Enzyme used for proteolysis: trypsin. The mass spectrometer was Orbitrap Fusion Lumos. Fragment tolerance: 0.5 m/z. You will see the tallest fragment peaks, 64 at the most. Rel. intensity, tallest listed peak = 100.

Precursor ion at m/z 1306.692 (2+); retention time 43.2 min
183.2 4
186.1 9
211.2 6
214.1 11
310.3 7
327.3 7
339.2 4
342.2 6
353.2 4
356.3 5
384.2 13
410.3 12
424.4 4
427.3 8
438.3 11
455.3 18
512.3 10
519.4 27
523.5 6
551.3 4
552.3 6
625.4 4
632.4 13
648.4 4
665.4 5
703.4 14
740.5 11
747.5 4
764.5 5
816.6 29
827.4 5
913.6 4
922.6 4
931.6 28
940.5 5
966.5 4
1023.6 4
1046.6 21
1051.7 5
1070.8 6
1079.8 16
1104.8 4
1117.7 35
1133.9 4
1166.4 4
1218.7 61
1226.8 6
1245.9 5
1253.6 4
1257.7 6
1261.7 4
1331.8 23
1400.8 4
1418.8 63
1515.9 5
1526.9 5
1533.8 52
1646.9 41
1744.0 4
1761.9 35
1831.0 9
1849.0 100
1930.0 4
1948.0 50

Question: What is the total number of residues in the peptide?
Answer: 26 amino acid residues.

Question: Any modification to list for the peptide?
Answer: Nope.

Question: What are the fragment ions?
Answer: 519.4 = y5; 632.4 = y6 +I; 703.4 = y7 +A; 816.6 = y8 +L; 931.6 = y9 +D; 1046.6 = y10 +D; 1117.7 = y11 +A; 1218.7 = y12 +T; 1331.8 = y13 +L; 1418.8 = y14 +S; 1533.8 = y15 +D; 1646.9 = y16 +L; 1761.9 = y17 +D; 1849.0 = y18 +S; 1948.0 = y19 +V; 214.1 = b2 +NV; 327.3 = b3 +L; 384.2 = b4 +G; 455.3 = b5 +A; 552.3 = b6 +P; 665.4 = b7 +I; 764.5 = b8 +V; 966.5 = b10 +SD; 913.6 = y9-H2O; 1400.8 = y14-H2O; 1515.9 = y15-H2O; 1744.0 = y17-H2O; 1831.0 = y18-H2O; 1930.0 = y19-H2O; 1070.8 = y21-H2O(2+); 310.3 = b3-NH3; 438.3 = b5-NH3; 648.4 = b7-NH3; 747.5 = b8-NH3; 186.1 = a2; 356.3 = a4; 427.3 = a5; 1051.7 = a11; 1253.6 = a13; 1079.8 = y21(2+) or b11

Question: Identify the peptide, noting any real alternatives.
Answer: NVLGAPIVSDLDSLTADDLAIGTVSR, 99%

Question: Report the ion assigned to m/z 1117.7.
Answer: The ion at m/z 1117.7 is y11, corresponding to the last 11 residues (ADDLAIGTVSR), charge 1+.

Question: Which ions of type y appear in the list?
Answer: y5, y6, y7, y8, y9, y10, y11, y12, y13, y14, y15, y16, y17, y18 and y19.

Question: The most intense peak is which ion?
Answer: At m/z 1849.0 the ion is y18, which denotes the last 18 residues (SDLDSLTADDLAIGTVSR), charge 1+.

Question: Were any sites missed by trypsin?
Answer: No.